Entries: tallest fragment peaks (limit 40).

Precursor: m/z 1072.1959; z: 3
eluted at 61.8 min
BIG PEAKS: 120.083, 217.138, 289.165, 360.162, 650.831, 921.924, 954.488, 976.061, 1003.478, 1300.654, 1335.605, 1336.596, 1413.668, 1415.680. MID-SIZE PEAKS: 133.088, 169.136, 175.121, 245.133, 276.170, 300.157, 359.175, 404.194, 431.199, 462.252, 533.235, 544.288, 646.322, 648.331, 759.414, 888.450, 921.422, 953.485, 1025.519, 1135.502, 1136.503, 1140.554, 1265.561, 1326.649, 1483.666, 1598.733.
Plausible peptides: {"LMDALNM(ox)KPYELFGSADPSIDELLEDNR with an M+2 precursor": "highly likely, 95%"}
Share of listed intensity explained: 52% | Bond coverage: 15 of 27 | Source protein: Helix-turn-helix transcriptional regulator (KII88_07270, A0AB35G171) | Location: 36-63 | Protein's organism: Leuconostoc gelidum | Measured neutral mass: 3213.566 Da (M+2 peak) | Residues whose order the peaks leave open: L1-M2, N6-K8, P9-A16, P18-I20
Peak labels:
* 175.121 = y1
* 289.165 = y2
* 404.194 = y3
* 533.235 = y4
* 646.322 = y5
* 759.414 = y6
* 888.450 = y7
* 1003.478 = y8
* 1300.654 = y11
* 650.831 = y11^2
* 1415.680 = y12
* 1140.554 = y20^2
* 245.133 = b2
* 360.162 = b3
* 431.199 = b4
* 544.288 = b5
* 217.138 = a2
* 300.157 = int DAL
* 120.083 = imm F

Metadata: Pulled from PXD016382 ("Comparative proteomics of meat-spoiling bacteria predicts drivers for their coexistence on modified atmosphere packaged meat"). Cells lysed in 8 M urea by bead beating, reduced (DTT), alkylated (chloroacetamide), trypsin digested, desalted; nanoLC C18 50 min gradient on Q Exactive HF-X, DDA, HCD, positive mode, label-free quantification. The sample: material: bacterial cells; medium: meat simulation medium; time: exponential growth phase. The digestion used trypsin. The mass spectrometer used was Q Exactive HF-X, with HCD as the fragmentation method.